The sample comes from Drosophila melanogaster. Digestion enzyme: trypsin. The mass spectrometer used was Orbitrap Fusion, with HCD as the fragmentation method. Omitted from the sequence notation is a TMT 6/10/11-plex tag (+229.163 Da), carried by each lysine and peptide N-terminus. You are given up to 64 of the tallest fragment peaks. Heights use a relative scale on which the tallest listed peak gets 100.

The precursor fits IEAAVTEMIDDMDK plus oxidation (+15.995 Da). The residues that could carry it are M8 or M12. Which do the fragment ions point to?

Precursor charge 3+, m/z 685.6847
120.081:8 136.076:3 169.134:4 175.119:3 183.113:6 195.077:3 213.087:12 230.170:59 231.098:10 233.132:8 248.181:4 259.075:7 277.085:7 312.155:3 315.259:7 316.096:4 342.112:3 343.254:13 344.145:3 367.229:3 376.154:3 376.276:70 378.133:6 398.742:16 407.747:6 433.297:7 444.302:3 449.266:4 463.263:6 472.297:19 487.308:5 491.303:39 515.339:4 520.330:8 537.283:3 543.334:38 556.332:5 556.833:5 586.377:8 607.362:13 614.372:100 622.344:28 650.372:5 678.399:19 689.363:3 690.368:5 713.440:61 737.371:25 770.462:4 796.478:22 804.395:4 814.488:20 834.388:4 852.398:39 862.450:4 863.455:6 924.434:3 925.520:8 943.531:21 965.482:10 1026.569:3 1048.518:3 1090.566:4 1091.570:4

Looking at y3 at 622.344, y4 at 737.371 and y5 at 852.398, the match is with M8, not with M12. The position is M8, as in IEAAVTEM[Oxidation]IDDMDK.

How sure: confident
Fragment assignments:
internal TE-H2O	213.087
whole tag	230.170
internal TE	231.098
internal EM[Oxidation]-H2O	259.075
internal EM[Oxidation]	277.085
a1	315.259
b1	343.254
internal IDD	344.145
internal M[Oxidation]ID	376.154
y1	376.276
internal TEM[Oxidation]	378.133
a2	444.302
b2	472.297
y2	491.303
a3	515.339
b3	543.334
a4	586.377
b4	614.372
y3	622.344
b5	713.440
y4	737.371
b6-H2O	796.478
b6	814.488
y5-H2O	834.388
y5	852.398
b7-H2O	925.520
b7	943.531
y6	965.482
b8-CH4SO	1026.569
y7-CH4SO	1048.518
b8	1090.566
b8 13C	1091.570